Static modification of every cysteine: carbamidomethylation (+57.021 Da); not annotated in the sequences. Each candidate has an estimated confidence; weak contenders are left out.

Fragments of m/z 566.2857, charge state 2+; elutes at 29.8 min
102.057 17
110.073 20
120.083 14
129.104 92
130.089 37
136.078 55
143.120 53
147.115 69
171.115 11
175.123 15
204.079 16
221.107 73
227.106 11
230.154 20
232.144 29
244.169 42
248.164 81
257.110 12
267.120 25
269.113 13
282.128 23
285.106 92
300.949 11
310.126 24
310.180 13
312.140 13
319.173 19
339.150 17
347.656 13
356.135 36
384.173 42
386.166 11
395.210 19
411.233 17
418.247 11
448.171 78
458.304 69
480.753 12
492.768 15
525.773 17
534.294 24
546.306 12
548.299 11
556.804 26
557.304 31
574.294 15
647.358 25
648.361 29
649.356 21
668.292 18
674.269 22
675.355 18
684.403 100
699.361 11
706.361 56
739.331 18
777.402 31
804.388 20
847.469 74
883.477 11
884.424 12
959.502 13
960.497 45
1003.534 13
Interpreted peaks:
y1 147.115
y2 248.164
y4 458.304
y6 684.403
y7 847.469
y8^2+ 492.768
b2 285.106
b3 448.171
b5 674.269
b6^2+ 386.166
y1-18 129.104
y1-17 130.089
y2-18 230.154
b2-64 221.107
b3-64 384.173
a2 257.110
imm(E) 102.057
imm(H) 110.073
imm(Y) 136.078
Rank 1: M(ox)HYPEPITK
P(correct): 99%
Other contenders: none close
Molecular formula: C51H78N12O15S
Monoisotopic mass: 1130.5430 Da
Share of listed intensity explained: 51%
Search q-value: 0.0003
From protein: Recombination protein RecR (recR, A0A1D2KF78)
Taxon: Brochothrix thermosphacta
Measured neutral mass: 1130.557 Da
Order not shown by the fragments: P4-E5

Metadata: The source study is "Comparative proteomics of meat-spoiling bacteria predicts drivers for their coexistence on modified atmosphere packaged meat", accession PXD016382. Experimental condition: material: bacterial cells; medium: meat simulation medium; time: exponential growth phase. The protein sample was treated with trypsin for digestion. The fragmentation method was HCD, and the measurements were made on Q Exactive HF-X.